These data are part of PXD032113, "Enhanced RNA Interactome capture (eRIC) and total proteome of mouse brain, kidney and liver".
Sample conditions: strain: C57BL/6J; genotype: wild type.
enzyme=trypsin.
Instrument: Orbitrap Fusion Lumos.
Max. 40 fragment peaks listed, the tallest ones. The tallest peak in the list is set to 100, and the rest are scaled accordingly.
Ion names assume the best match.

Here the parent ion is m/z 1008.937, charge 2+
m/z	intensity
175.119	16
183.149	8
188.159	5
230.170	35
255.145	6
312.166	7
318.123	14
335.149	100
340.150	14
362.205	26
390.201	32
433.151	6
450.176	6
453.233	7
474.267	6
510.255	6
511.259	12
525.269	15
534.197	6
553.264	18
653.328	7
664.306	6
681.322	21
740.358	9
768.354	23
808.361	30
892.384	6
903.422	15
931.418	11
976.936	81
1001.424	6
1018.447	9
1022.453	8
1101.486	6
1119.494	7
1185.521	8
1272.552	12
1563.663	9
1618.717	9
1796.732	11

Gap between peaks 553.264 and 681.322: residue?
The match is glutamine (Q): gap 128.058, residue mass 128.059.

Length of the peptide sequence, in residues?
It contains 14 residues.

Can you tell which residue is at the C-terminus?
Arginine [R].

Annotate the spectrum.
175.12: y1 +R
335.15: y2 +C[Carbamidomethyl]
450.18: y3 +D
664.31: y5 +IT
390.20: b1 +[TMT6plex]-C[Carbamidomethyl]
553.26: b2 +Y
681.32: b3 +Q
768.35: b4 +S
931.42: b5 +Y
1018.45: b6 +S
1119.49: b7 +T
318.12: y2-NH3
433.15: y3-NH3
534.20: y4-NH3
1022.45: y9-CH4SO
1185.52: y10-CH4SO
1272.55: y11-CH4SO
1563.66: y13-CH4SO
1001.42: b6-NH3
1101.49: b7-H2O
1618.72: b12-CH4SO
362.21: a1
525.27: a2
653.33: a3
740.36: a4
903.42: a5
976.94: prec-CH4SO²⁺
230.17: cleaved tag

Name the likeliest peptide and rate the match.
[TMT6plex]-C[Carbamidomethyl]YQSYSTM[Oxidation]SITDC[Carbamidomethyl]R - 99%

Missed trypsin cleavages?
No missed cleavages.